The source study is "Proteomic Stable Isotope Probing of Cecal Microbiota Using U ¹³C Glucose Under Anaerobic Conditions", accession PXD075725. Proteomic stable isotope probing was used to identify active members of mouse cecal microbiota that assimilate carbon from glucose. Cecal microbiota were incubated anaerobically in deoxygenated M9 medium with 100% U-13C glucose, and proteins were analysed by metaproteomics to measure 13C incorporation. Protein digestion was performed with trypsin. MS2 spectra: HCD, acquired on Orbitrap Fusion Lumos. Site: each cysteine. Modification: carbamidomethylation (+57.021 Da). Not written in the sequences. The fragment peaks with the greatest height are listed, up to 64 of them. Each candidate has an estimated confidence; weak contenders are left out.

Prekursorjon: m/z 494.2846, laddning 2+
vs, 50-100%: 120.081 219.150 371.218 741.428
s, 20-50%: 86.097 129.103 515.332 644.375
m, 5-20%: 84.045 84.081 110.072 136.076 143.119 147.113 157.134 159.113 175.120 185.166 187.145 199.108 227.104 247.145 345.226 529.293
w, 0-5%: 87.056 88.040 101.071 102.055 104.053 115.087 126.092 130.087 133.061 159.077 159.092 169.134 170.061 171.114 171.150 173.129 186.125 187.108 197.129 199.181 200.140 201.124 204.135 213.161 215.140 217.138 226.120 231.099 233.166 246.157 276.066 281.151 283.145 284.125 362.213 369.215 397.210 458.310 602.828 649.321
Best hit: FVPEGIVAR, probability 0.99
PTMs: none | Elemental formula: C46H74N12O12 | Monoisotopic mass: 986.5549 Da | Precursor mass error: -0.3 ppm | Intensity explained: 75% | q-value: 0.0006
Annotated peaks: 175.120 (y1+); 246.157 (y2+); 345.226 (y3+); 458.310 (y4+); 515.332 (y5+); 644.375 (y6+); 741.428 (y7+); 371.218 (y7++); 247.145 (b2+); 362.213 (y7-H2O++); 219.150 (a2+); 143.119 (int. GI-CO); 169.134 (int. VP-CO); 171.114 (int. GI); 185.166 (int. IV-CO); 197.129 (int. VP); 199.108 (int. PE-CO); 213.161 (int. IV); 227.104 (int. PE); 284.125 (int. PEG); 397.210 (int. PEGI); 84.045 (immonium E-H2O); 86.097 (immonium L/I); 102.055 (immonium E); 120.081 (immonium F)